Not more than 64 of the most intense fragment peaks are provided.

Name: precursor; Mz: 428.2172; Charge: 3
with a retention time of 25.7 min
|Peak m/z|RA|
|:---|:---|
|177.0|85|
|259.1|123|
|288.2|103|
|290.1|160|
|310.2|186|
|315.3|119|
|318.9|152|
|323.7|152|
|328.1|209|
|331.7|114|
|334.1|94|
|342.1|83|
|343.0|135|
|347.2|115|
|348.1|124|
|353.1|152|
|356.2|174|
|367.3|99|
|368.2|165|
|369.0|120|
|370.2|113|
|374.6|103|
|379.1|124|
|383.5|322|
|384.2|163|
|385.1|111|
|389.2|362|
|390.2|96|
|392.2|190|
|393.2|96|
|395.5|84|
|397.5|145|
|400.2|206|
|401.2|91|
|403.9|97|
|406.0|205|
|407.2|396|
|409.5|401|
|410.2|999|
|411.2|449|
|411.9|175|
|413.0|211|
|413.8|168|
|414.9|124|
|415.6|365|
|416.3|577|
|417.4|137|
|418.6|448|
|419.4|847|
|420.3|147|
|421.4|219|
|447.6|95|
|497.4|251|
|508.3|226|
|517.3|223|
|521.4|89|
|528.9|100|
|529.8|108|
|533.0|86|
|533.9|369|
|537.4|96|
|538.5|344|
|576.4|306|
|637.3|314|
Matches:
1. HLGVTEEQVDR [high]
Mods: none
Chemical formula: C53H87N17O20
Monoisotopic mass: 1281.6313 Da
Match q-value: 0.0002
Source protein: NH(3)-dependent NAD(+) synthetase (nadE, A0A384KQE0)
Observed mass: 1281.630 Da
Stretches of unproven order: H1-V4, D10-R11
Fragment ions: y2 at 290.1, y5++ at 323.7, y3 at 389.2, y3 isotope at 390.2, b4 at 407.2, b9++ at 497.4, b5 at 508.3, y4 at 517.3, b6 at 637.3

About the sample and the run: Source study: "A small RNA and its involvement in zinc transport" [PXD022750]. Sample from Haloferax volcanii. Recorded for this sample: strain: H66; genotype: wild type; material: cells; extract: cytosolic fraction; medium: Hv-Ca medium with uracil; time: exponential phase (OD650 0.6-0.74). enzyme=trypsin. Acquired on LTQ Orbitrap Velos with CID. MS2 resolution: low (0.5 m/z tolerance).